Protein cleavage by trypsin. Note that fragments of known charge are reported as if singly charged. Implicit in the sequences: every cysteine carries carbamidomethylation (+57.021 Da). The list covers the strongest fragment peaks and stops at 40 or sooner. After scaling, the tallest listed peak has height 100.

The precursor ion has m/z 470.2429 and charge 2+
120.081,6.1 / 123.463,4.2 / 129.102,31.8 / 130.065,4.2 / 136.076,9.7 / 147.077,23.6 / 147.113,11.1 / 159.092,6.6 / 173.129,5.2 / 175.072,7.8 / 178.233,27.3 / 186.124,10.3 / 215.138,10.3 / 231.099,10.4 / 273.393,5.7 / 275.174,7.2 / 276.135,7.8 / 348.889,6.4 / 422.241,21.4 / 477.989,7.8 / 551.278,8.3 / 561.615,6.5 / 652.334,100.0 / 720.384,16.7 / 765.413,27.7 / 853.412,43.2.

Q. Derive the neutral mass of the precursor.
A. In daltons, 938.471, from (m/z − 1.00728) × 2.

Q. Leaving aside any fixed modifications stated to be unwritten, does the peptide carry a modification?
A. No, none.

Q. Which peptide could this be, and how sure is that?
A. SSITEFQK - secure

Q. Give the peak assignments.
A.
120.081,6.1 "immonium F" / 123.463,4.2 "?" / 129.102,31.8 "y1-H2O" / 130.065,4.2 "?" / 136.076,9.7 "?" / 147.077,23.6 "a2" / 147.113,11.1 "y1" / 159.092,6.6 "?" / 173.129,5.2 "?" / 175.072,7.8 "b2" / 178.233,27.3 "?" / 186.124,10.3 "?" / 215.138,10.3 "internal-IT" / 231.099,10.4 "internal-TE" / 273.393,5.7 "?" / 275.174,7.2 "y2" / 276.135,7.8 "internal-FQ" / 348.889,6.4 "?" / 422.241,21.4 "y3" / 477.989,7.8 "?" / 551.278,8.3 "y4" / 561.615,6.5 "?" / 652.334,100.0 "y5" / 720.384,16.7 "?" / 765.413,27.7 "y6" / 853.412,43.2 "?".

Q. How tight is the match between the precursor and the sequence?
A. The deviation from the calculated m/z of 470.2427 is +0.4 ppm.